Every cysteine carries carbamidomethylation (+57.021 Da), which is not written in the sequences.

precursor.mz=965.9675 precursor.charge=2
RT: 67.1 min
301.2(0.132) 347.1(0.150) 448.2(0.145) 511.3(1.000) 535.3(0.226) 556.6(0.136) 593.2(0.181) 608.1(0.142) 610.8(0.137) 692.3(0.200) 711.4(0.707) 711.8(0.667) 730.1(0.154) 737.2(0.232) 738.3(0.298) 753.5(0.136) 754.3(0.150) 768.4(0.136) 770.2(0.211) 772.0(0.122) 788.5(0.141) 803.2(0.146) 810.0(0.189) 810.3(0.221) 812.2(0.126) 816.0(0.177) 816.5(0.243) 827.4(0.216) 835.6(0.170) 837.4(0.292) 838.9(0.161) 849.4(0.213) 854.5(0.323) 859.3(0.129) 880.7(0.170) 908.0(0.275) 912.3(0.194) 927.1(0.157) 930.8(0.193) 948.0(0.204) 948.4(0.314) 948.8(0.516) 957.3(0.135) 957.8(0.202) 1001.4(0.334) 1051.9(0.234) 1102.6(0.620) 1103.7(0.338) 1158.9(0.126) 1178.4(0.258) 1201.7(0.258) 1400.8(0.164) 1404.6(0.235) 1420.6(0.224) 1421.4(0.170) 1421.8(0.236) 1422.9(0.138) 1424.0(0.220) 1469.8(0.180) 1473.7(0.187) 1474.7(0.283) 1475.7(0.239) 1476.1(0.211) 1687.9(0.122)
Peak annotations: [(301.2, "b(3)"), (511.3, "y(5)"), (730.1, "b(6)"), (753.5, "y(7)"), (816.0, "y(14)++"), (837.4, "y(8)-NH3"), (854.5, "y(8)"), (912.3, "b(8)-H2O"), (1001.4, "y(9)"), (1102.6, "y(10)"), (1103.7, "y(10) isotope"), (1178.4, "b(10)"), (1201.7, "y(11)"), (1420.6, "b(12)")]
Top candidate: GQDWNEVTFTNKPPAAR - probable
Elemental formula: C85H127N25O27; Mass error: -6.7 ppm; Share of listed intensity explained: 29%; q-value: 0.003; Observed mass: 1929.920 Da; Stretches of unproven order: G1-D3, W4-E6, N11-K12, P13-R17

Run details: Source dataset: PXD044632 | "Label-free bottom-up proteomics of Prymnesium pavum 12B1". Sample organism: Prymnesium parvum. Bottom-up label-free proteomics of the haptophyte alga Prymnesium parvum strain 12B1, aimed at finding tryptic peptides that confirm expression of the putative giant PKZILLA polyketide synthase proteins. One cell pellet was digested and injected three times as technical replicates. Conditions of this sample: strain: 12B1; material: lyophilized cell pellet; extract: tryptic peptides (urea/SDS lysate). Cleavage enzyme: trypsin. How were the spectra acquired? On Orbitrap Fusion, using CID. Fragment m/z values are accurate only to about 0.5.